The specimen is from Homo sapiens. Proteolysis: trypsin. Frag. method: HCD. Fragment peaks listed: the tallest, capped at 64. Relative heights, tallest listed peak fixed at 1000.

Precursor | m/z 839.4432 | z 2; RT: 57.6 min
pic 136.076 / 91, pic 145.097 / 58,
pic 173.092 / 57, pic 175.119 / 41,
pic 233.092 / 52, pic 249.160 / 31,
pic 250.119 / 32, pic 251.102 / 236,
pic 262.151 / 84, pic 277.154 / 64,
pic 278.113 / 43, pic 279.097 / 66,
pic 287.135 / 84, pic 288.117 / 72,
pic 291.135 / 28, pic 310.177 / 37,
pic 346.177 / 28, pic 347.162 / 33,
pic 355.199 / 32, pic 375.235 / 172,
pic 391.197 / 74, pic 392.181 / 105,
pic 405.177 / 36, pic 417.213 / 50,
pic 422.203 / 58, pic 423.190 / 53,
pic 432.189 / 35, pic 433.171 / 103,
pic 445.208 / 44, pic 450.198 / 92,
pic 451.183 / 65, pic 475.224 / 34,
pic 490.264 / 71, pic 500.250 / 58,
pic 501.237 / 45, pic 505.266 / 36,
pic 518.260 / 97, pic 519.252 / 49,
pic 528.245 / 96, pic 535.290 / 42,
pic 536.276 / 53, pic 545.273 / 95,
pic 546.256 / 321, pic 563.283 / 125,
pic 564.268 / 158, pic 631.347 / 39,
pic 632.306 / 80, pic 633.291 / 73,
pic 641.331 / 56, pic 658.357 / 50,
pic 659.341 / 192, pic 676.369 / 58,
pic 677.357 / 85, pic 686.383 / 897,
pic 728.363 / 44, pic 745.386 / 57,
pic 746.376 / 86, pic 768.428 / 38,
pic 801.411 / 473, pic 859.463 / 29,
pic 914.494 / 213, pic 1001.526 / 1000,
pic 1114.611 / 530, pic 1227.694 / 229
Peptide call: TANYLISIDPVDLSR isolated at M+1
Probability correct: 90%
Modifications: none
Elemental formula: C74H121N19O25
Taxon: Homo sapiens
Observed mass: 1676.872 Da (M+1 peak)
What each peak is: {"y1": 175.12, "y2": 262.15, "y3": 375.24, "y4": 490.26, "y6": 686.38, "y7": 801.41, "y8": 914.49, "y9": 1001.53, "y10": 1114.61, "y11": 1227.69, "b2": 173.09, "b3": 287.14, "b4": 450.20, "b5": 563.28, "b6": 676.37, "b4-H2O": 432.19, "b4-NH3": 433.17, "b5-H2O": 545.27, "b5-NH3": 546.26, "b6-H2O": 658.36, "b6-NH3": 659.34, "b7-H2O": 745.39, "b7-NH3": 746.38, "b8-NH3": 859.46, "a2": 145.10, "a4": 422.20, "a5": 535.29, "int. YL-CO": 249.16, "int. NY-CO": 250.12, "int. YL": 277.15, "int. NY": 278.11, "int. NYL": 391.20, "Y immonium": 136.08}